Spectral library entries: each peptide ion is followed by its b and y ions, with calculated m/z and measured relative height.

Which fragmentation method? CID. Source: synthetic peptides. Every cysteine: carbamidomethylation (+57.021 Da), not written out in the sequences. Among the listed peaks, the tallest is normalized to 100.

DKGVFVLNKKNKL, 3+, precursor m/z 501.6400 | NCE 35
244.129 5 b2
260.197 4 y2
274.147 1 b5^2
301.151 1 b3
315.719 3 y5^2
372.740 6 y6^2
374.240 3 y3
380.224 1 b7^2
400.219 2 b4
429.282 3 y7^2
437.245 4 b8^2
478.816 12 y8^2
501.293 1 b9^2
547.287 3 b5
552.350 16 y9^2
565.340 13 b10^2
601.885 5 y10^2
622.362 14 b11^2
630.395 100 y11^2
630.430 100 y5
646.356 7 b6
686.409 44 b12^2
694.443 7 y12^2
744.473 5 y6
759.440 3 b7
857.557 2 y7
873.483 2 b8
956.625 1 y8
1001.578 1 b9
1243.716 1 b11

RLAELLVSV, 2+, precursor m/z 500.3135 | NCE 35
205.118 47 y2
270.192 2 b2
292.182 1 b5^2
304.187 11 y3
341.230 2 b3
348.724 3 b6^2
398.258 25 b7^2
417.271 5 y4
441.774 53 b8^2
470.272 2 b4
530.355 1 y5
583.356 5 b5
659.397 1 y6
696.440 26 b6
730.435 1 y7
795.509 100 b7
843.519 1 y8
882.541 11 b8

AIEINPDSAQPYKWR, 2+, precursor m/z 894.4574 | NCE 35
314.171 8 b3
361.198 6 y2
427.255 4 b4
474.756 1 y7^2
489.293 4 y3
518.272 4 y8^2
541.298 7 b5
575.786 2 y9^2
624.312 21 y10^2
638.351 1 b6
652.357 3 y4
681.333 25 y11^2
714.362 1 b13^2
737.875 35 y12^2
749.409 58 y5
753.378 4 b7
802.397 26 y13^2
807.402 1 b14^2
840.410 2 b8
858.939 2 y14^2
877.468 13 y6
911.447 2 b9
948.505 8 y7
1035.537 38 y8
1039.505 8 b10
1136.558 1 b11
1150.564 6 y9
1247.617 100 y10
1299.622 1 b12
1361.660 30 y11
1427.717 1 b13
1474.744 4 y12
1603.786 2 y13
1613.796 3 b14

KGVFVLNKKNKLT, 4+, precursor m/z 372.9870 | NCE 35
120.066 5 y1
143.100 1 b3^2
186.124 1 b2
216.634 1 b4^2
233.150 1 y2
238.147 1 y4^2
244.497 1 y6^3
266.168 1 b5^2
282.512 1 y7^3
285.192 4 b3
296.188 1 b8^3
302.195 1 y5^2
320.206 19 y8^3
322.710 1 b6^2
338.887 1 b9^3
353.229 15 y9^3
361.245 1 y3
366.242 3 y6^2
376.901 1 b10^3
402.252 4 y10^3
423.264 43 y7^2
432.261 26 b4
435.275 1 y11^3
454.282 15 y12^3
475.287 1 y4
479.806 100 y8^2
507.827 1 b9^2
529.340 23 y9^2
531.329 9 b5
564.848 1 b10^2
602.874 6 y10^2
603.382 6 y5
644.413 1 b6
731.477 1 y6
845.520 1 y7
886.551 1 b8

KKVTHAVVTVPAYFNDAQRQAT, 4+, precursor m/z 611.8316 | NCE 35
191.103 1 y2
229.160 1 b4^2
238.135 1 y4^2
257.197 1 b2
288.520 1 b8^3
297.690 1 b5^2
302.164 1 y5^2
319.161 2 y3
322.203 1 b9^3
333.208 6 b6^2
337.683 1 y6^2
355.226 1 b10^3
356.266 1 b3
382.742 19 b7^2
387.577 1 b11^3
395.196 1 y7^2
411.256 1 b12^3
432.277 11 b8^2
452.218 1 y8^2
457.313 4 b4
465.610 7 b13^3
475.262 8 y4
482.801 7 b9^2
514.633 11 b14^3
525.752 2 y9^2
532.335 47 b10^2
552.647 6 b15^3
580.861 1 b11^2
590.989 23 b16^3
594.372 5 b5
603.321 100 y5
616.380 10 b12^2
642.802 1 y11^2
657.355 18 b18^3
663.338 1 y18^3
665.409 1 b6
674.358 5 y6
691.328 1 y12^2
697.020 1 y19^3
697.911 42 b13^2
709.388 29 b19^3
740.863 1 y13^2
752.075 76 b20^3
764.478 3 b7
771.446 17 b14^2
772.741 7 y21^3
789.385 2 y7
828.467 4 b15^2
863.546 1 b8
885.981 7 b16^2
890.455 1 y16^2
903.428 2 y8
921.499 4 b17^2
925.973 1 y17^2
964.594 1 b9
985.528 1 b18^2
994.503 1 y18^2
1050.496 1 y9
1063.579 5 b19^2
1063.662 5 b10
1094.561 1 y20^2
1160.715 1 b11
1231.752 1 b12
1394.815 1 b13

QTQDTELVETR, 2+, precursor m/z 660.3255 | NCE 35
230.114 2 b2
276.167 31 y2
309.184 1 y5^2
358.172 1 b3
405.209 100 y3
473.199 2 b4
504.278 52 y4
545.772 6 y9^2
574.247 2 b5
596.296 3 y10^2
617.362 42 y5
703.289 3 b6
746.404 33 y6
816.373 4 b7
847.452 22 y7
915.442 8 b8
962.479 21 y8
1044.484 4 b9
1090.537 16 y9
1145.532 1 b10
1191.585 1 y10

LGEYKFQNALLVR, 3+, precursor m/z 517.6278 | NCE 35
171.113 6 b2
175.119 1 y1
194.139 1 y3^2
250.681 1 y4^2
274.187 6 y2
286.200 1 y5^2
296.160 1 b5^2
300.155 5 b3
343.221 2 y6^2
387.271 28 y3
407.251 1 y7^2
433.724 4 b7^2
463.219 5 b4
480.785 4 y8^2
490.745 7 b8^2
500.355 40 y4
526.264 8 b9^2
544.832 9 y9^2
571.393 9 y5
582.806 5 b10^2
591.314 2 b5
626.364 29 y10^2
639.348 3 b11^2
685.436 9 y6
688.882 1 b12^2
690.885 37 y11^2
719.396 100 y12^2
738.382 2 b6
813.494 1 y7
866.441 3 b7
960.562 1 y8
980.484 1 b8
1051.521 2 b9
1088.657 1 y9
1164.605 1 b10